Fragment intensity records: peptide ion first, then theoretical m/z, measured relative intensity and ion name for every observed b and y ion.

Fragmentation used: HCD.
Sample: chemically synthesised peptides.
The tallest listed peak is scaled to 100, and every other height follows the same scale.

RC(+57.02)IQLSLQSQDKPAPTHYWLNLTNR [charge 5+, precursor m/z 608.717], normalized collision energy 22
159.073; I=1 b2++
279.644; I=7 b4++
289.162; I=1 y2
317.139; I=1 b2
336.187; I=3 b5++
379.703; I=4 b6++
390.210; I=2 y3
430.223; I=5 b3
436.245; I=1 b7++
503.294; I=1 y4
528.276; I=1 y13+++
542.619; I=1 b14+++
558.282; I=14 b4
608.653; I=47 b16+++
608.815; I=54 y9++
609.316; I=100 y15+++
617.337; I=2 y5
654.339; I=1 b17+++
671.366; I=4 b5
681.013; I=5 y17+++
708.693; I=1 b18+++
723.699; I=13 y18+++
758.398; I=3 b6
761.394; I=11 y19+++
790.405; I=21 y20+++
791.910; I=2 y13++
828.099; I=10 y21+++
846.429; I=2 b21+++
871.482; I=1 b7
916.500; I=1 y7

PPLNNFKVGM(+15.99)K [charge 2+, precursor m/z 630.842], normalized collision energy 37
147.113; I=100 y1
195.113; I=37 b2
294.148; I=14 y2
308.197; I=12 b3
351.170; I=68 y3
422.240; I=37 b4
450.238; I=28 y4
455.761; I=10 b8++
484.272; I=10 b9++
536.283; I=44 b5
578.333; I=13 y5
582.316; I=42 y10++
683.351; I=53 b6
725.401; I=24 y6
811.446; I=81 b7
839.444; I=10 y7
910.515; I=13 b8
953.487; I=50 y8
1066.571; I=10 y9

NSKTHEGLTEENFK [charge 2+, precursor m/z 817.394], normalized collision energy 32
147.113; I=44 y1
202.082; I=17 b2
294.181; I=63 y2
330.177; I=16 b3
408.224; I=51 y3
431.225; I=48 b4
537.267; I=38 y4
549.265; I=8 b10++
568.284; I=22 b5
602.286; I=26 y10++
613.786; I=17 b11++
652.810; I=19 y11++
666.309; I=18 y5
670.807; I=41 b12++
697.326; I=32 b6
716.857; I=51 y12++
744.342; I=20 b13++
754.348; I=11 b7
760.373; I=22 y13++
767.357; I=39 y6
867.432; I=15 b8
880.441; I=9 y7
937.463; I=87 y8
968.480; I=11 b9
1066.505; I=73 y9
1097.522; I=11 b10
1203.564; I=100 y10
1226.565; I=23 b11
1304.612; I=87 y11
1340.608; I=31 b12
1487.676; I=8 b13

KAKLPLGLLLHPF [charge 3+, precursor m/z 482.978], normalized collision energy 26
166.086; I=2 y1
200.139; I=4 b2
263.139; I=100 y2
269.689; I=12 b5++
313.687; I=9 y5++
326.231; I=55 b6++
328.234; I=2 b3
354.742; I=14 b7++
370.229; I=7 y6++
398.739; I=2 y7++
400.198; I=11 y3
411.284; I=39 b8++
441.318; I=9 b4
467.826; I=23 b9++
503.808; I=10 y9++
513.282; I=35 y4
524.368; I=5 b10++
538.371; I=3 b5
560.350; I=3 y10++
592.898; I=79 b11++
624.397; I=4 y11++
626.366; I=46 y5
641.424; I=1 b12++
651.455; I=6 b6
659.916; I=21 y12++
708.477; I=7 b7
739.450; I=8 y6
796.472; I=48 y7
821.561; I=6 b8
909.556; I=4 y8
934.645; I=1 b9
1006.608; I=3 y9
1047.729; I=6 b10
1119.693; I=1 y10

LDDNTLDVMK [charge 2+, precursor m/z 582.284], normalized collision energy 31
147.113; I=27 y1
229.118; I=49 b2
278.153; I=34 y2
344.145; I=14 b3
377.222; I=28 y3
458.188; I=3 b4
492.249; I=39 y4
559.236; I=14 b5
605.333; I=33 y5
706.380; I=35 y6
787.347; I=1 b7
820.423; I=32 y7
886.415; I=1 b8
935.450; I=90 y8
1050.477; I=100 y9

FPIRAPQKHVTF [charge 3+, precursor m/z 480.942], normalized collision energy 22
166.086; I=18 y1
245.128; I=7 b2
267.134; I=10 y2
405.735; I=2 b7++
514.314; I=4 b4
542.307; I=4 y9++
587.846; I=18 b10++
598.849; I=46 y10++
631.356; I=2 y5
638.370; I=21 b11++
647.375; I=100 y11++

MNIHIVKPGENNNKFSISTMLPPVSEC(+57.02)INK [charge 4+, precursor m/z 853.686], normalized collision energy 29
147.113; I=2 y1
246.091; I=5 b2
261.156; I=3 y2
359.175; I=2 b3
425.210; I=1 y7++
473.737; I=8 y8++
496.234; I=8 b4
522.263; I=100 y9++
534.270; I=3 y4
578.805; I=1 y10++
608.646; I=1 b16+++
609.318; I=11 b5
617.324; I=1 b11++
646.340; I=2 b17+++
651.006; I=1 y17+++
663.313; I=2 y5
674.346; I=2 b12++
675.351; I=2 b18+++
708.386; I=10 b6
709.034; I=2 b19+++
727.034; I=1 y19+++
731.367; I=2 b13++
750.345; I=5 y6
752.714; I=3 b20+++
790.408; I=3 b21+++
795.414; I=2 b14++
822.759; I=1 b22+++
836.481; I=3 b7
849.413; I=3 y7
868.949; I=2 b15++
912.465; I=3 b16++
946.466; I=22 y8
969.007; I=3 b17++
1012.523; I=1 b18++
1013.501; I=1 b27+++
1043.519; I=59 y9
1063.047; I=3 b19++
1119.598; I=3 b10
1128.567; I=6 b20++
1156.603; I=4 y10
1185.109; I=8 b21++

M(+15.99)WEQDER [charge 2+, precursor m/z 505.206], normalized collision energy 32
175.119; I=20 y1
304.162; I=100 y2
334.122; I=16 b2
419.188; I=15 y3
431.688; I=1 y6++
463.165; I=10 b3
547.247; I=41 y4
676.290; I=88 y5
706.250; I=1 b5
862.369; I=24 y6

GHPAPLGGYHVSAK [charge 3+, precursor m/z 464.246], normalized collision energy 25
147.113; I=3 y1
195.088; I=100 b2
218.150; I=1 y2
230.619; I=2 b5++
271.158; I=3 y5++
292.140; I=1 b3
305.182; I=4 y3
315.672; I=1 b7++
344.182; I=1 b8++
352.690; I=1 y6++
363.178; I=4 b4
381.201; I=2 y7++
404.250; I=3 y4
409.711; I=4 y8++
460.230; I=4 b5
466.253; I=2 y9++
494.243; I=3 b10++
514.780; I=99 y10++
541.309; I=4 y5
543.778; I=1 b11++
550.298; I=12 y11++
573.314; I=1 b6
587.294; I=2 b12++
598.825; I=79 y12++
622.812; I=2 b13++
630.336; I=1 b7
687.357; I=3 b8
704.373; I=1 y6
761.394; I=3 y7
818.416; I=13 y8
850.421; I=1 b9
931.500; I=3 y9
1028.552; I=13 y10
1099.589; I=1 y11